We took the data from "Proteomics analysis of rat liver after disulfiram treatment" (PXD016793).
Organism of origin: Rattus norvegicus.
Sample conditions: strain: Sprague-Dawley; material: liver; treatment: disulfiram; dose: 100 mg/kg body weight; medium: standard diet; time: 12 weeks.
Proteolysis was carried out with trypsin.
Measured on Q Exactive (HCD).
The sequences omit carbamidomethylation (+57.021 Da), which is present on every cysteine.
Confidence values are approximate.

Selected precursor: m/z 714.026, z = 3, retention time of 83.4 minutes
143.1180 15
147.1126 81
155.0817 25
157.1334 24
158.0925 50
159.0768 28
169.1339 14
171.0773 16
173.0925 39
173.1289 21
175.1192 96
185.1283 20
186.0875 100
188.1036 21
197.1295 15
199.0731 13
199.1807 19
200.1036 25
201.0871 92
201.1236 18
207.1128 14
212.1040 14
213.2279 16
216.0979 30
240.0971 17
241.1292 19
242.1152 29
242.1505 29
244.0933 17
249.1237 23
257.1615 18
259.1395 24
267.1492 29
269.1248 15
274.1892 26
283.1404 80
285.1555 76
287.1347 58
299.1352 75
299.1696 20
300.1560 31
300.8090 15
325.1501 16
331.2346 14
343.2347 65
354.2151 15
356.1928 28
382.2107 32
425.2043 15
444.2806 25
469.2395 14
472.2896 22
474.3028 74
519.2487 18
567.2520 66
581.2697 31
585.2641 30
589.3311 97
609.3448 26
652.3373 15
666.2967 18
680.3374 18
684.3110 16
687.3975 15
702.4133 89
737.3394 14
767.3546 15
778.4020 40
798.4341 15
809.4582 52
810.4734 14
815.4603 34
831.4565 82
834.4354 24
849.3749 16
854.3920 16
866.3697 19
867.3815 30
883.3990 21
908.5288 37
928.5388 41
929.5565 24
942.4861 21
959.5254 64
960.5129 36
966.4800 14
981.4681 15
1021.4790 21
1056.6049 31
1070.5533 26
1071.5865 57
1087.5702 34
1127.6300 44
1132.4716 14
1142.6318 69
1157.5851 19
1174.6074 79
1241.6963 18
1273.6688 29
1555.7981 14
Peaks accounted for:
- 158.0925: a3
- 175.1192: y1
- 186.0875: b3
- 257.1615: y2-NH3
- 259.1395: a4
- 269.1248: b4-H2O
- 274.1892: y2
- 283.1404: int(GQP)
- 285.1555: int(GQV)
- 287.1347: b4
- 299.1352: int(P[+15.9949]GQ)
- 382.2107: int(PGQV)
- 469.2395: int(PGQVS)
- 474.3028: y4
- 567.2520: b7-H2O
- 581.2697: int(P[+15.9949]GQPGQ)
- 585.2641: b7
- 589.3311: y5
- 702.4133: y6
- 778.4020: y14 2+
- 831.4565: y7
- 849.3749: b10-H2O
- 867.3815: b10
- 942.4861: y8-NH3
- 959.5254: y8
- 966.4800: b11
- 1070.5533: y9-NH3
- 1087.5702: y9
- 1157.5851: y10-NH3
- 1174.6074: y10
- 1273.6688: y11
- 1555.7981: y14
Proposed sequence: GAGTP[+15.9949]GQPGQVSQQELDTVVR
Confidence in the match: 70%
Observed mass: 2139.056 Da